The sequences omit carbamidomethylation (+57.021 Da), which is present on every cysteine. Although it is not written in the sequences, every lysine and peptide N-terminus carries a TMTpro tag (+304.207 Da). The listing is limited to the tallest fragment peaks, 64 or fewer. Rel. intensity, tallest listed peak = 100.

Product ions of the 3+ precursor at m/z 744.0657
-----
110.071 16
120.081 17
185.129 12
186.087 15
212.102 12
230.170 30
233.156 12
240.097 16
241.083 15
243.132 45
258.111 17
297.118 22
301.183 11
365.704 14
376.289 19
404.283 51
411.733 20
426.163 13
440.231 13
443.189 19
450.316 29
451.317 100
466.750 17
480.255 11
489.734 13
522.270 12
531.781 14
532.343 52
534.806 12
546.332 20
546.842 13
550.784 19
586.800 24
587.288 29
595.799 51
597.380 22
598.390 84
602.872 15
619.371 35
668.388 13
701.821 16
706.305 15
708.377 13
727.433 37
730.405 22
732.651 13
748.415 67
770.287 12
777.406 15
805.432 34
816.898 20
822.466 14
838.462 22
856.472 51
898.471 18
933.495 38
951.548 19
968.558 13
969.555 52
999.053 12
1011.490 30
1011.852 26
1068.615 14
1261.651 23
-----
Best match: VQSEGQQEALEEFK (99%)
PTMs: only the fixed ones; Molecular formula: C85[13C]14H158N20[15N]4O33; Calculated mass: 2229.1774 Da; Precursor mass error: -1.0 ppm; Explained intensity: 52%; Bonds covered: 11 of 13; From protein: Phospholipid-transporting ATPase ABCA3 (ABCA3, Q99758); Observed mass: 2229.175 Da; Order not shown by the fragments: Q7-A9
Labelled peaks:
- 120.081: F immonium
- 185.129: int AL
- 186.087: int GQ
- 243.132: int LE
- 376.289: a1
- 404.283: b1
- 443.189: int EGQQ
- 451.317: y1
- 532.343: b2
- 598.390: y2
- 619.371: b3
- 727.433: y3
- 730.405: b4-H2O
- 748.415: b4
- 805.432: b5
- 838.462: y4-H2O
- 856.472: y4
- 933.495: b6
- 951.548: y5-H2O
- 969.555: y5
- 1261.651: b9

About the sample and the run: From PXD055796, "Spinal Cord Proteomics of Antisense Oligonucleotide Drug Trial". The biological material was derived from Homo sapiens. Sample details: run type: fraction series; material: spinal cord tissue; extract: high-pH reversed-phase peptide fraction; fraction: 49. The sample was digested using trypsin. The measurements used Orbitrap Astral as the mass spectrometer and HCD for fragmentation.